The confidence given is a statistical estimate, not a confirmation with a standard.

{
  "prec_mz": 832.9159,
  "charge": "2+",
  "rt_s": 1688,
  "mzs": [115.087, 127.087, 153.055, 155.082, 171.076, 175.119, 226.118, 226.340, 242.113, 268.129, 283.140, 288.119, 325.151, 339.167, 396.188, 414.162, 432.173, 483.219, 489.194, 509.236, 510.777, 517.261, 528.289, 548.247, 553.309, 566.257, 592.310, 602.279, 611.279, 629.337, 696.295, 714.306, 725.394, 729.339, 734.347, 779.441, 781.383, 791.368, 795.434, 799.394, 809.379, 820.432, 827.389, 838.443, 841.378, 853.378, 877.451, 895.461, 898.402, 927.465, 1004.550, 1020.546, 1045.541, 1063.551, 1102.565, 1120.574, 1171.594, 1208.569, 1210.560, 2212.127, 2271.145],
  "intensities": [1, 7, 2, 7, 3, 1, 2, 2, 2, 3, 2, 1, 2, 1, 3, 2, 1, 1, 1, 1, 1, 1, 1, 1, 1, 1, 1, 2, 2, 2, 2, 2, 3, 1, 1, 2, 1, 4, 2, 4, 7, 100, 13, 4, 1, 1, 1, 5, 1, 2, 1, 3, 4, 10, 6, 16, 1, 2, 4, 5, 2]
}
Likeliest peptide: GSTGEIGPAGP[+15.9949]P[+15.9949]GPP[+15.9949]GLR
Conf.: long shot
Lower-ranked matches: GSTGEIGPAGP[+15.9949]PGP[+15.9949]P[+15.9949]GLR (long shot)
The site of the modification is ambiguous.
Measured neutral mass: 1663.817 Da
Peak annotations (first sequence):
175.119	y1
226.118	int GPA
242.113	int AGP[+15.9949]
268.129	int P[+15.9949]GP
283.140	int GPAG
288.119	int TGE
325.151	int GPP[+15.9949]G
339.167	int PAGP[+15.9949]
414.162	b5-H2O
432.173	b5
509.236	int PAGP[+15.9949]P[+15.9949]G
602.279	b7
725.394	y7
799.394	a10
809.379	b10-H2O
827.389	b10
838.443	y8
895.461	y9
1063.551	y11
1120.574	y12

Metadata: Recorded for this sample: material: bone; setting: modern reference specimen. For digestion, trypsin was used. The spectra were recorded on Orbitrap Exploris 480.